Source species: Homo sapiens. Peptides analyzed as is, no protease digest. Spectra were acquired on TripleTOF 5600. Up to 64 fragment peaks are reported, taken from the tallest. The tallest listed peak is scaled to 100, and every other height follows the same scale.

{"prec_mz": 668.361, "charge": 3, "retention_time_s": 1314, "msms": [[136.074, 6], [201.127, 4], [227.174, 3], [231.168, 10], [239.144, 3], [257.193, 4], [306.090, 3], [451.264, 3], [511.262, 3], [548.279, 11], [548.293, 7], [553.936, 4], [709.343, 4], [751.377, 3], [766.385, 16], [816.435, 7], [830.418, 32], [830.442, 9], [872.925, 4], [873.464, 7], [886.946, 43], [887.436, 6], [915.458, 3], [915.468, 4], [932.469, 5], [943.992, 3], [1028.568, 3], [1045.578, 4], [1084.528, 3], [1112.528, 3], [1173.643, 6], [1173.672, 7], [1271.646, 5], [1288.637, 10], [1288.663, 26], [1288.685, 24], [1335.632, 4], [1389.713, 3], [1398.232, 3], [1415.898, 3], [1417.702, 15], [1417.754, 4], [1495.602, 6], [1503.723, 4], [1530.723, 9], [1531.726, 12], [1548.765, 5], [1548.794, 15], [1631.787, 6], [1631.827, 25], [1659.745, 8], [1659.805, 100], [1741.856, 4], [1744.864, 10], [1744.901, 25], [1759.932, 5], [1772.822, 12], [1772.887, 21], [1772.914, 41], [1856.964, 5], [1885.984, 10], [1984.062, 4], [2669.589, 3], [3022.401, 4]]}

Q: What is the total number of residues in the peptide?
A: Number of residues: 16.

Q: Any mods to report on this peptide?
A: Negative.

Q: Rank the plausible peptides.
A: LYRDIRDIQDENQLLV (near certain, 99%)

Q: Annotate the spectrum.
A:
imm(Y) 136.07
int. LL 227.17
y_2 231.17
b_4 548.28
b_11^2+ 709.34
b_12^2+ 766.39
y_7 830.42
b_14^2+ 886.95
b_14^2+ M+1 887.44
b_7-NH3 915.47
b_7 932.47
b_8-NH3 1028.57
b_8 1045.58
b_9 1173.64
b_10-NH3 1271.65
b_10 1288.66
a_11 1389.71
b_11 1417.70
b_12 1531.73
a_13 1631.83
b_13 1659.81
a_14 1744.90
b_14 1772.89
b_15 1885.98

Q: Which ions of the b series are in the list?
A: b4, b7, b8, b9, b10, b11, b12, b13, b14 and b15.

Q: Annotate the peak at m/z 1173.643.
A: Ion b_9 is the peak at m/z 1173.643: the first 9 residues (LYRDIRDIQ), charge 1+.

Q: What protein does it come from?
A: Syntaxin-11 (STX11, O75558), residues 44 to 59.

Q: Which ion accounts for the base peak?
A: The ion b_13 accounts for m/z 1659.805: the first 13 residues (LYRDIRDIQDENQ), charge 1+.